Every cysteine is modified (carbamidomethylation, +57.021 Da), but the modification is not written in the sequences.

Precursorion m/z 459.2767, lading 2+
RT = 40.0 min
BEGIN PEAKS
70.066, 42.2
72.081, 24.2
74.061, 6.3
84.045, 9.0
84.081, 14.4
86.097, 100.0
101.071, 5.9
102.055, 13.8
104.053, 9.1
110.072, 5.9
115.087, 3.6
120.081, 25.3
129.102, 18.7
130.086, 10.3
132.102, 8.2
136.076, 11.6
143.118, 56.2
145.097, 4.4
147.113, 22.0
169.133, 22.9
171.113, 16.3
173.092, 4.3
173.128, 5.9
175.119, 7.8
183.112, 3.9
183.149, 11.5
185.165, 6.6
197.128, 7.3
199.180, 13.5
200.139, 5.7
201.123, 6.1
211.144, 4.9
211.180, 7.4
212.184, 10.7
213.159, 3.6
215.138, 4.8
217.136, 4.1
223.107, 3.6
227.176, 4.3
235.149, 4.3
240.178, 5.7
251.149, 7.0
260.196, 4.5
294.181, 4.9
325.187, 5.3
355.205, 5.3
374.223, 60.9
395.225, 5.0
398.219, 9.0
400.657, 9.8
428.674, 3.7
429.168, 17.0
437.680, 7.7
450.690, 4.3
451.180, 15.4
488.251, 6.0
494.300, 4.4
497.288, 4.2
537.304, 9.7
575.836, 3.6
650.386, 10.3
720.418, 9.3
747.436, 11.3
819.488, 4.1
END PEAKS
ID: GLPLNYLK
Estimated probability: 0.95
Modifications: none | Formula: C44H72N10O11 | Precursor mass error: +0.7 ppm | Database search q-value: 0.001 | Species: Psylliodes chrysocephalus
Labelled peaks:
m/z 70.07: immonium P
m/z 84.08: immonium K-NH3
m/z 86.10: immonium L/I
m/z 129.10: y1-H2O
m/z 130.09: y1-NH3
m/z 136.08: immonium Y
m/z 143.12: a2
m/z 147.11: y1
m/z 171.11: b2
m/z 183.15: internal LP-CO
m/z 211.14: internal LP
m/z 260.20: y2
m/z 325.19: internal PLN
m/z 374.22: y6 2+
m/z 488.25: internal PLNY
m/z 537.30: y4
m/z 650.39: y5
m/z 747.44: y6

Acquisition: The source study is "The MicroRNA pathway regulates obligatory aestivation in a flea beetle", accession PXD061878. Sample: Psylliodes chrysocephalus. Sample conditions: material: whole body, adult females (pool of 4). Proteolysis: trypsin. How were the spectra acquired? On Q Exactive, using HCD.